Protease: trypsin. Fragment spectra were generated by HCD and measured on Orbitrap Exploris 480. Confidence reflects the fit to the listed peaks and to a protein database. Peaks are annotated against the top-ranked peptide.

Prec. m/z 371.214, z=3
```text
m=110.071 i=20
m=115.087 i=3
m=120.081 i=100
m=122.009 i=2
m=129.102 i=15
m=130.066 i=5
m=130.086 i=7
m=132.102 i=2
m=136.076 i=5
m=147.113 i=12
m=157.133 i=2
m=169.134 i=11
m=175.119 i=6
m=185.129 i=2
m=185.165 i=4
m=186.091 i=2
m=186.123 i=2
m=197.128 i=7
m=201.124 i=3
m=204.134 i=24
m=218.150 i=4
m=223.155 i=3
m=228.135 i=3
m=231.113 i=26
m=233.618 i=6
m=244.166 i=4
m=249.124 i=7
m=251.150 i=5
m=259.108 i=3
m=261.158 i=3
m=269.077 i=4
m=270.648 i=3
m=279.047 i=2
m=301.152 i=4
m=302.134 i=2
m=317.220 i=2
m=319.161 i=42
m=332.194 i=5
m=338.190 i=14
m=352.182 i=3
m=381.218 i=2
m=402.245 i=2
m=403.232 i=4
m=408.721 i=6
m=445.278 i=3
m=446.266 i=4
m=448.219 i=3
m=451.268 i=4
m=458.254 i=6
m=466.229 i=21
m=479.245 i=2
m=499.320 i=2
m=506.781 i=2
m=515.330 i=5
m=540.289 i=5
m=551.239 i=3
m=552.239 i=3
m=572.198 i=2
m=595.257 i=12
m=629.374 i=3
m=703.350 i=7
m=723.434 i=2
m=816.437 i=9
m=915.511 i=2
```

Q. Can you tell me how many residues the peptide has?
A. The peptide is 9 residues long.

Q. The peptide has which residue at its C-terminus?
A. Arginine [R].

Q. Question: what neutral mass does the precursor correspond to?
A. Computed: 1110.620 Da. Method: (m/z − 1.00728) × 3.

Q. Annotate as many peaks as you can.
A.
- 175.119: y1 +R
- 403.232: y3 +VE
- 540.289: y4 +H
- 270.648: y4^2
- 703.350: y5 +Y
- 352.182: y5^2
- 816.437: y6 +L
- 408.721: y6^2
- 915.511: y7 +V
- 458.254: y7^2
- 506.781: y8^2 +P
- 338.190: y8^3
- 197.128: b2 +VP
- 169.134: a2
- 110.071: immonium H
- 136.076: immonium Y

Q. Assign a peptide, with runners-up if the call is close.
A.
1) VPVLYHVER, probability 99%